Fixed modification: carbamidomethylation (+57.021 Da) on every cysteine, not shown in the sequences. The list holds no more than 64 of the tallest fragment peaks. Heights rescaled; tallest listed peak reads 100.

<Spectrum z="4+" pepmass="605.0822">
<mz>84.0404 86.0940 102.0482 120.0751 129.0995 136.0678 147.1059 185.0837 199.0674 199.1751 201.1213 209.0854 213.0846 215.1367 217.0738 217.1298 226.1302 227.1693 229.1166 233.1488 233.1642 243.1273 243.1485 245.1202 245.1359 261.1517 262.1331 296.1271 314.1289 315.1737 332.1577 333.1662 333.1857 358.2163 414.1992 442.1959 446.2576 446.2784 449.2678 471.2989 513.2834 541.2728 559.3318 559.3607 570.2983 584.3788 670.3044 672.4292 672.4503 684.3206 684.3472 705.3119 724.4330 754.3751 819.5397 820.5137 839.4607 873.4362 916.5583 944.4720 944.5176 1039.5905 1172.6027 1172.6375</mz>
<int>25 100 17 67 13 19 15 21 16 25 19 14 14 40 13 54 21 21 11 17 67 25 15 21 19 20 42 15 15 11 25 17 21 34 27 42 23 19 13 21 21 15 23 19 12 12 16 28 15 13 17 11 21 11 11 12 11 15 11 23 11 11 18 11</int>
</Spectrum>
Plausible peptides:
1) FINKPDTGAVELESPFILLADK 0.55
2) anything else 0.45
Ion assignments: 86.0940 (immonium L/I), 233.1642 (a2), 243.1485 (b2-H2O), 332.1577 (internal SPF), 446.2576 (y4), 513.2834 (b10-H2O++), 584.3788 (internal PFILL), 672.4292 (y6), 873.4362 (b8), 916.5583 (y8), 944.4720 (b9), 1172.6027 (b11)

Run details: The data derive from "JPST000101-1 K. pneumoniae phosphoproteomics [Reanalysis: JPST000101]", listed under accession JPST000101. Sample from Klebsiella pneumoniae. Conditions of this sample: extract: phosphopeptide enrichment. Protease: trypsin. The instrument in this experiment was TripleTOF 5600.